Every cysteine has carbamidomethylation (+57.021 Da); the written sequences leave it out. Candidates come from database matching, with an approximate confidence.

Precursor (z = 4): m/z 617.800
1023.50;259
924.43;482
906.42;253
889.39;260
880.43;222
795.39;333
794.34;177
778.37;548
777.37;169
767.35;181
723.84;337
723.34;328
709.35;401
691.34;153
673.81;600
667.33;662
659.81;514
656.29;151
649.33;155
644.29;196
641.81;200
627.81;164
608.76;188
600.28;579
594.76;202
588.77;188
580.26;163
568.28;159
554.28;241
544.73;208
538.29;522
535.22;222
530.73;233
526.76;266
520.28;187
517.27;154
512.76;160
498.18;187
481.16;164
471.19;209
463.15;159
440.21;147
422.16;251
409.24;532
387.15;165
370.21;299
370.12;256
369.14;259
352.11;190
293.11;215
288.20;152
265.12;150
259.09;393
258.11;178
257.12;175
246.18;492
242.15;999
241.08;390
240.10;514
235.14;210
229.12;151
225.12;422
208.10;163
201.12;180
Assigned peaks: 1023.50 [y8], 777.37 [y12++], 242.15 [b2 +LQ], 370.21 [b3 +Q], 517.27 [b4 +F], 526.76 [b8++], 600.28 [b9++ +M[Oxidation]], 673.81 [b10++ +F], 723.34 [b11++ +V], 201.12 [y2-NH3], 225.12 [b2-NH3], 369.14 [internal QEE-H2O], 387.15 [internal QEE], 422.16 [internal EEY], 723.84 [b11++ iso1]
Match: LQQFFNHHM[Oxidation]FVLE[Methyl]QEEYAK
Assignment confidence: 60%
Alternative assignments: LQQFFNHHM[Oxidation]FVLEQE[Methyl]EYAK (confidence 15%); LQQFFNHHM[Oxidation]FVLEQEE[Methyl]YAK (confidence 10%); other (confidence 15%)
The peaks do not settle the modification site.
Observed mass: 2467.171 Da

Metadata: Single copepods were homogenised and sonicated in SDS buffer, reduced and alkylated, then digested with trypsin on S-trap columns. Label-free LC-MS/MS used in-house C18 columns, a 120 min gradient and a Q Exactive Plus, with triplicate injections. Conditions of this sample: organism: Pleuromamma xiphias; material: whole body (single copepod); setting: open ocean, subtropical Atlantic, plankton tow. Digested with trypsin. Method used for fragmentation: HCD.